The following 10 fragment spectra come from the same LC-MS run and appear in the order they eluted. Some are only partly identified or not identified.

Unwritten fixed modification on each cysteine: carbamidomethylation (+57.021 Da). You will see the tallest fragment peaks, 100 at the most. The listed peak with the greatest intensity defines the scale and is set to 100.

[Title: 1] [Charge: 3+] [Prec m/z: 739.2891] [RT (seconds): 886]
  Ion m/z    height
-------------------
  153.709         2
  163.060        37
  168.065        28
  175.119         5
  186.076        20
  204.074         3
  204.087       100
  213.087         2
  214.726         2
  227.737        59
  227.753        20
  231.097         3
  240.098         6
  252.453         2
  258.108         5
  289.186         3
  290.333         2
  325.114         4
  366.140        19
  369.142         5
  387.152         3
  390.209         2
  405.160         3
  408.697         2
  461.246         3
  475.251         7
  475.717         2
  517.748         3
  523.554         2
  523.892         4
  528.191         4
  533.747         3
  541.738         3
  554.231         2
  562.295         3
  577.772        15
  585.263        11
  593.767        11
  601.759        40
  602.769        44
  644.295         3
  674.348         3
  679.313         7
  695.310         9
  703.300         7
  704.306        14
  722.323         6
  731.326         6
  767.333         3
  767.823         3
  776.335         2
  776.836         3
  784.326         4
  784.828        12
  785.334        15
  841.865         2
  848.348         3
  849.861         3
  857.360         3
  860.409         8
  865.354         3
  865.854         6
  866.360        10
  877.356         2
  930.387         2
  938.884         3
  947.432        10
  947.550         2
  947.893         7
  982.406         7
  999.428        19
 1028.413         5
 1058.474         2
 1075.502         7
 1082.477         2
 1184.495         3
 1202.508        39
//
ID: YN[Glycan:HexNAc2Hex5]CTATNR, 90%
Matched peaks: 204.087 oxonium HexNAc; 601.759 Y1^2; 1202.508 Y1; 168.065 oxonium HexNAc-2H2O; 186.076 oxonium HexNAc-H2O; 366.140 oxonium HexHexNAc; 999.428 Y0; 704.306 y6-18; 866.360 Y4^2+2i; 703.300 Y2^2; 865.854 Y4^2+i; 722.323 y6; 175.119 y1; 784.326 Y3^2; 528.191 oxonium Hex2HexNAc; 865.354 Y4^2; 562.295 y5; 461.246 y4; 390.209 y3

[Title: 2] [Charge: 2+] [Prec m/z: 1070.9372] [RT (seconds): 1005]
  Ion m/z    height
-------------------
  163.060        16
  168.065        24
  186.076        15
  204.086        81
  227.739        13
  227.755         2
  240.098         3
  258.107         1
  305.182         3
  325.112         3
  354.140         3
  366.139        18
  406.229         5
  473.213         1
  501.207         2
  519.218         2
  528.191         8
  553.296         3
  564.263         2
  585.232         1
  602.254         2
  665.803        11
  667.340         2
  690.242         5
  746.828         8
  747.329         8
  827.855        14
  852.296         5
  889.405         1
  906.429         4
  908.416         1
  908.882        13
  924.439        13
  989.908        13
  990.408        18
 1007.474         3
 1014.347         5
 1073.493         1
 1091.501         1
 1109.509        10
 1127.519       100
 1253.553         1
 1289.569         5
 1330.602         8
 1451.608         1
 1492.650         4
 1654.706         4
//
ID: EQN[Glycan:HexNAc2Hex5]FTSAK, 90%
Matched peaks: 1127.519 Y1; 204.086 oxonium HexNAc; 168.065 oxonium HexNAc-2H2O; 366.139 oxonium HexHexNAc; 186.076 oxonium HexNAc-H2O; 827.855 Y4^2; 908.882 Y5^2; 924.439 Y0; 665.803 Y2^2; 528.191 oxonium Hex2HexNAc; 747.329 Y3^2+i; 746.828 Y3^2; 1330.602 Y2; 406.229 y4; 1654.706 Y4; 1492.650 Y3; 553.296 y5; 240.098 b2-18; 305.182 y3; 354.140 b3-18; 519.218 b4; 564.263 Y1^2; 602.254 b5-18; 667.340 y6; 501.207 b4-18; 258.107 b2

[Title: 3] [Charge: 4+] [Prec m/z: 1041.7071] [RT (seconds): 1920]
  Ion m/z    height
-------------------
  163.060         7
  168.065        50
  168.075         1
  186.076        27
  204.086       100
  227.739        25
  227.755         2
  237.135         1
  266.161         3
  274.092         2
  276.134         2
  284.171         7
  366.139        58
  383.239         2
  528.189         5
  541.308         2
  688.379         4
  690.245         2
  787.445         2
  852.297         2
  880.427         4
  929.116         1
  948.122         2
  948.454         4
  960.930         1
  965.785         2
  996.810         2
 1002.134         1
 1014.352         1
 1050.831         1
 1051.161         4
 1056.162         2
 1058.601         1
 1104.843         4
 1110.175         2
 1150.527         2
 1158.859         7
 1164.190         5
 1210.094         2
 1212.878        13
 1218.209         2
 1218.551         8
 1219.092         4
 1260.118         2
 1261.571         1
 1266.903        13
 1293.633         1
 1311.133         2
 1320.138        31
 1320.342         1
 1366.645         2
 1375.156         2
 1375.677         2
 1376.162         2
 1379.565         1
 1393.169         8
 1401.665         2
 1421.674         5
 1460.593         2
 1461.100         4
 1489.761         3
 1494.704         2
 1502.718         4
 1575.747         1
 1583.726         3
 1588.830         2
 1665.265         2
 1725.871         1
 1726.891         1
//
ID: FQN[Glycan:HexNAc3Hex6Fuc1]SSFHVNSETGTLVFSAVHK, 90%
Matched peaks: 204.086 oxonium HexNAc; 366.139 oxonium HexHexNAc; 168.065 oxonium HexNAc-2H2O; 1320.138 Y1^2; 186.076 oxonium HexNAc-H2O; 1393.169 Y1+Fuc^2; 284.171 y2; 528.189 oxonium Hex2HexNAc; 1421.674 Y2^2; 1502.718 Y3^2; 880.427 Y1^3; 688.379 y6; 948.454 b17^2; 266.161 y2-18; 1489.761 y14; 1583.726 Y4^2; 1056.162 Y4^3; 1494.704 Y2+Fuc^2; 787.445 y7; 541.308 y5; 1110.175 Y5^3; 996.810 Y2+Fuc^3; 383.239 y3; 1588.830 y15; 948.122 Y2^3; 276.134 b2; 929.116 Y1+Fuc^3; 1058.601 y10; 237.135 int(HV); 1002.134 Y3^3

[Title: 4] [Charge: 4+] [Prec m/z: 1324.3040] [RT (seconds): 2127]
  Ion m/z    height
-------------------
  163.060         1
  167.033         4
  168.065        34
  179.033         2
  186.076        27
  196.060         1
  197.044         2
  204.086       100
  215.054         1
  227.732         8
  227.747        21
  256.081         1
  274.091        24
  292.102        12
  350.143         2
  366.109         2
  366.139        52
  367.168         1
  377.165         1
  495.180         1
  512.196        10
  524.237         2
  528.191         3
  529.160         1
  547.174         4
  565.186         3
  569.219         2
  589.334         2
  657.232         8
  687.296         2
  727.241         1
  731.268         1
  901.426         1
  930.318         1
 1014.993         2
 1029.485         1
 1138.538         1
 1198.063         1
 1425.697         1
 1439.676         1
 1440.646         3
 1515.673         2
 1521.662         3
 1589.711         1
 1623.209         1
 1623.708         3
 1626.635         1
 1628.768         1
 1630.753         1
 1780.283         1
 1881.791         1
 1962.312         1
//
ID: none found

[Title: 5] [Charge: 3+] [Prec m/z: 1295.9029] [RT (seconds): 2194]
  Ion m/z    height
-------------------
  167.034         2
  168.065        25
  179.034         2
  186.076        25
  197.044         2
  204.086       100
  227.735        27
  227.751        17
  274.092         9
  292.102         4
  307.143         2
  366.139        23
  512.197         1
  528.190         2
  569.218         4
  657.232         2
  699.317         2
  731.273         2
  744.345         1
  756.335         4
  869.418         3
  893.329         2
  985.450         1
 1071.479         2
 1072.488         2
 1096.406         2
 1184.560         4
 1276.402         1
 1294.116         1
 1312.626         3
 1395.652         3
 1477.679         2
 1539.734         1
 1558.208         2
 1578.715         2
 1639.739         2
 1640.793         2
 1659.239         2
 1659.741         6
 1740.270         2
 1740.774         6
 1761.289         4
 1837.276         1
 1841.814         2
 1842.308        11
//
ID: SGDASINVTNLQLSDIGTYQCK carrying about 1502 Da of N-glycan of unsettled composition, 90%
Matched peaks: 204.086 oxonium HexNAc; 186.076 oxonium HexNAc-H2O; 168.065 oxonium HexNAc-2H2O; 366.139 oxonium HexHexNAc; 756.335 y6; 1184.560 y10; 869.418 y7; 1312.626 y11; 1395.652 Y2^2; 528.190 oxonium Hex2HexNAc; 307.143 y2; 1072.488 y9+i; 1640.793 y14; 1071.479 y9; 699.317 y5; 744.345 b8; 1539.734 y13; 1294.116 Y1^2

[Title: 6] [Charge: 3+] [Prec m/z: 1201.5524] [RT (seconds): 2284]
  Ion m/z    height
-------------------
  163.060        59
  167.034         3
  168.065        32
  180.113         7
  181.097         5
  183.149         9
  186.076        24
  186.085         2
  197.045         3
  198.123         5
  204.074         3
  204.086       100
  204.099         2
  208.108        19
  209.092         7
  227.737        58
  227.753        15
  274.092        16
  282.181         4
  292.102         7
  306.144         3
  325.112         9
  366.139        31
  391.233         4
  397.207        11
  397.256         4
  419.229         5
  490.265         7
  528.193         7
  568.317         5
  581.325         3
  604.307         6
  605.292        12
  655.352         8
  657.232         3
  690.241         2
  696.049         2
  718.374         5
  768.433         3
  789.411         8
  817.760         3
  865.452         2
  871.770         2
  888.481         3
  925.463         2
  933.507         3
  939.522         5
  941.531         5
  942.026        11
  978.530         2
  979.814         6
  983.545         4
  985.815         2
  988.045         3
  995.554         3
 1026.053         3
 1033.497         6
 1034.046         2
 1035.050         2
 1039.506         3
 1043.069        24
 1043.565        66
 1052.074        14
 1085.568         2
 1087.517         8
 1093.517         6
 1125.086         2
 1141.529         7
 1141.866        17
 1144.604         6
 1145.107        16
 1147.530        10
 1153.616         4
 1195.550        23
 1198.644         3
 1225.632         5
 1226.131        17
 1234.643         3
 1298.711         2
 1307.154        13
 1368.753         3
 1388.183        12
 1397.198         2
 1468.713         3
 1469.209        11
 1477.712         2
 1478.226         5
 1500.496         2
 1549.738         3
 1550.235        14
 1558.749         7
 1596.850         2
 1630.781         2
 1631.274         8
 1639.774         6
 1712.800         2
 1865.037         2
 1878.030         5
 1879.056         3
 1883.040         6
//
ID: QPPLADLAVLNLSGNHLK carrying about 1703 Da of N-glycan of unsettled composition, 90%
Matched peaks: 204.086 oxonium HexNAc; 168.065 oxonium HexNAc-2H2O; 366.139 oxonium HexHexNAc; 186.076 oxonium HexNAc-H2O; 208.108 b2-18; 1052.074 Y1^2; 605.292 b6-17; 397.207 int(PLAD); 789.411 b8-17; 655.352 y6; 528.193 oxonium Hex2HexNAc; 490.265 b5-17; 209.092 b2-17; 604.307 b6-18; 718.374 b7-17; 419.229 b4-17; 198.123 a2; 568.317 y5; 282.181 int(PLA); 397.256 y3; 1153.616 Y2^2; 306.144 b3-17; 768.433 y7; 1234.643 Y3^2; 888.481 b9-17; 995.554 y9; 581.325 int(PLADLA); 978.530 y9-17; 865.452 y8-17

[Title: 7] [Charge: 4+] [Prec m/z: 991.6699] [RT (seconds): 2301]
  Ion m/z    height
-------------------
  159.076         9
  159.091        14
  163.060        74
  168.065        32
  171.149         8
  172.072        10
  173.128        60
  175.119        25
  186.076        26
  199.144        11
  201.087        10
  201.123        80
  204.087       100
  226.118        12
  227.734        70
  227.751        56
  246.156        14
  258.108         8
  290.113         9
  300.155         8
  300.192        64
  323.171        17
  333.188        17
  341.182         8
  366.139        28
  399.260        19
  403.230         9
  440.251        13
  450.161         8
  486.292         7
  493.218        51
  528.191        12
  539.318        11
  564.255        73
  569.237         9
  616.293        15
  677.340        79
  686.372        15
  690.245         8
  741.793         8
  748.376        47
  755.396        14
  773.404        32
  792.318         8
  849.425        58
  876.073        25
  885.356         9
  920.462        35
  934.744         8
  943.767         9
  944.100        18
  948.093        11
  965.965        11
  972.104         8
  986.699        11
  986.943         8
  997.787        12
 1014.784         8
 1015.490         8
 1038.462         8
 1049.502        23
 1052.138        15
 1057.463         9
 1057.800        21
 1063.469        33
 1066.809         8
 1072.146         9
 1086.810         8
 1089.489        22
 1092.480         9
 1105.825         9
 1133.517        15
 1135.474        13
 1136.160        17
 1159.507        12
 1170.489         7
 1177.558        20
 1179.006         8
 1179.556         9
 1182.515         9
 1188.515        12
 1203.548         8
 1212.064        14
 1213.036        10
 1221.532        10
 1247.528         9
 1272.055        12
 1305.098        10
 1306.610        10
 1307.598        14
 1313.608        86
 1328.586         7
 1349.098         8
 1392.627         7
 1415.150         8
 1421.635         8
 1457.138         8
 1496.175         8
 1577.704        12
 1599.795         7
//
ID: GNYDFVEAMIVNN[Glycan:HexNAc2Hex7]HTSLDVER, 90%
Matched peaks: 204.087 oxonium HexNAc; 1313.608 Y1^2; 168.065 oxonium HexNAc-2H2O; 366.139 oxonium HexHexNAc; 186.076 oxonium HexNAc-H2O; 876.073 Y1^3; 175.119 y1; 944.100 Y2^3+i; 1212.064 Y0^2; 997.787 Y3^3; 528.191 oxonium Hex2HexNAc; 172.072 b2; 403.230 y3; 1105.825 Y5^3; 943.767 Y2^3; 1496.175 Y3^2; 450.161 b4; 300.155 int(VEA); 1415.150 Y2^2

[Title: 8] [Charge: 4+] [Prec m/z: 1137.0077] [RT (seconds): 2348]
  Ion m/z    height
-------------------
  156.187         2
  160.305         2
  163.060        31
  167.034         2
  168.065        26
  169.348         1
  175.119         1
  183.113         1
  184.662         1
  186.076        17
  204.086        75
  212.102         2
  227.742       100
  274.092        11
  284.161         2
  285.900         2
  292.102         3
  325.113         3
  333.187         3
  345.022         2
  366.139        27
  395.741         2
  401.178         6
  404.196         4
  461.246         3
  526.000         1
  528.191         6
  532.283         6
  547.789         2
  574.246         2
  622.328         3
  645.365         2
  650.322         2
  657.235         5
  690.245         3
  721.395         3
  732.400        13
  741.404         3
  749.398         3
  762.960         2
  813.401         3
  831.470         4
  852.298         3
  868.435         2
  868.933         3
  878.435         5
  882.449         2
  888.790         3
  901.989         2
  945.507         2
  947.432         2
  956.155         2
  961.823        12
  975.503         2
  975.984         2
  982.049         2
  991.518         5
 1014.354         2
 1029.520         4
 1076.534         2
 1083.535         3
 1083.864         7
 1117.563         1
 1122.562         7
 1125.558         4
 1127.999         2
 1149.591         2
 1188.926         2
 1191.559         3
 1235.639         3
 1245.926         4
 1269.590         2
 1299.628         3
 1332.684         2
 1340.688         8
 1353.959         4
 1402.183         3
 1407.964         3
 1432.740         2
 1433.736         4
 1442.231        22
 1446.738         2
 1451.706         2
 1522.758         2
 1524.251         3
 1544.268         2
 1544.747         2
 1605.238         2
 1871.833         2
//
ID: LGDGLGHVELMLSEGQVNVSIAQTGR with an N-glycan of about 1865 Da, composition not settled, 90%
Matched peaks: 204.086 oxonium HexNAc; 366.139 oxonium HexHexNAc; 168.065 oxonium HexNAc-2H2O; 1442.231 Y1^2; 186.076 oxonium HexNAc-H2O; 732.400 y7; 961.823 Y1^3; 1340.688 y13-18; 1122.562 b11; 1083.864 Y3^3+i; 532.283 y5; 528.191 oxonium Hex2HexNAc; 878.435 b9; 991.518 b10; 831.470 y8; 1029.520 Y2^3; 1191.559 Y5^3; 1235.639 b12; 333.187 y3; 749.398 b8; 1083.535 Y3^3; 461.246 y4; 622.328 a7; 868.933 b17^2+i; 721.395 a8; 650.322 b7; 645.365 y6; 868.435 b17^2; 1451.706 b14; 945.507 y9; 175.119 y1

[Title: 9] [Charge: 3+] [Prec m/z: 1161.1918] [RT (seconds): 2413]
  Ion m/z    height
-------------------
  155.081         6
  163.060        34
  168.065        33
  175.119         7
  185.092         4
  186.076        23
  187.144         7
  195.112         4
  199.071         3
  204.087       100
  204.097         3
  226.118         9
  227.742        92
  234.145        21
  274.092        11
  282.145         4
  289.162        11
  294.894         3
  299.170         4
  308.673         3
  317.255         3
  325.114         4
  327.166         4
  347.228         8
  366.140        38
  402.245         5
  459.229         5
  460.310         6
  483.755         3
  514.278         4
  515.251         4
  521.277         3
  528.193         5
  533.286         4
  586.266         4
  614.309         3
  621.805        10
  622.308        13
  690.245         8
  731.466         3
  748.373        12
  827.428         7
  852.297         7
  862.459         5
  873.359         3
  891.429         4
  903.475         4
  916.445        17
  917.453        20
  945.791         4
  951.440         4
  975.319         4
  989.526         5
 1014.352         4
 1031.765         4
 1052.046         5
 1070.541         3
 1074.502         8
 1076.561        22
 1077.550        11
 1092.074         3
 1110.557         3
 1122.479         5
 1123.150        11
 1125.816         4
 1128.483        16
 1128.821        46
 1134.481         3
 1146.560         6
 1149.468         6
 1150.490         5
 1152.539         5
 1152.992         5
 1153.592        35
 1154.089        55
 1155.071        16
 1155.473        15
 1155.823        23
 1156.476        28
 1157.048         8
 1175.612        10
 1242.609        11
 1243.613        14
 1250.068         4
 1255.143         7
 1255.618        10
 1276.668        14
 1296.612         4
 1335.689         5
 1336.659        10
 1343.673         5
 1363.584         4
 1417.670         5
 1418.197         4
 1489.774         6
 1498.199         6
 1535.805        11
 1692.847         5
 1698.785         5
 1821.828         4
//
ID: TLENGVN[Glycan:HexNAc2Hex6]VTVSQINTMLGGR, 90%
Matched peaks: 204.087 oxonium HexNAc; 1154.089 Y1^2+i; 366.140 oxonium HexHexNAc; 1153.592 Y1^2; 168.065 oxonium HexNAc-2H2O; 186.076 oxonium HexNAc-H2O; 1076.561 y10; 1243.613 b12+i; 1276.668 y12; 748.373 y7; 1242.609 b12; 289.162 y3; 1175.612 y11; 187.144 a2; 1255.143 Y2^2; 175.119 y1; 827.428 b8; 1498.199 Y5^2; 1489.774 y14; 1052.046 Y0^2; 989.526 y9; 402.245 y4; 528.193 oxonium Hex2HexNAc; 533.286 y5; 515.251 b5; 614.309 b6

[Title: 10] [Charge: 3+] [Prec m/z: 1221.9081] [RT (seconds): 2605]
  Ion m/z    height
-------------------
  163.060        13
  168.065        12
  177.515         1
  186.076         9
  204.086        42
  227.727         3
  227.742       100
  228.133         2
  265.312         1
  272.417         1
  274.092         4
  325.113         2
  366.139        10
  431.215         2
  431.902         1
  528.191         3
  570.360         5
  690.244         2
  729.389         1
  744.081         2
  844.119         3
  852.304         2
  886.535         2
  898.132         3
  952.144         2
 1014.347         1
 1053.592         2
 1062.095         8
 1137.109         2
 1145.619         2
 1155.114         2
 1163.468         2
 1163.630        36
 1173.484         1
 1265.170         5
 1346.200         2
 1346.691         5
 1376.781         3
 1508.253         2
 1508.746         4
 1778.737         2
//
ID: N[Glycan:HexNAc2Hex7]LSFATIYDVLSTKPVLNK, 90%
Matched peaks: 204.086 oxonium HexNAc; 1163.630 Y1^2; 168.065 oxonium HexNAc-2H2O; 366.139 oxonium HexHexNAc; 186.076 oxonium HexNAc-H2O; 1062.095 Y0^2; 570.360 y5; 1265.170 Y2^2; 1346.691 Y3^2+i; 1508.746 Y5^2+i; 528.191 oxonium Hex2HexNAc; 1376.781 y12; 228.133 b2; 886.535 y8; 1346.200 Y3^2; 1508.253 Y5^2; 729.389 b7-18

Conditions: The protein sample was treated with trypsin for digestion. For these spectra the fragmentation method was HCD.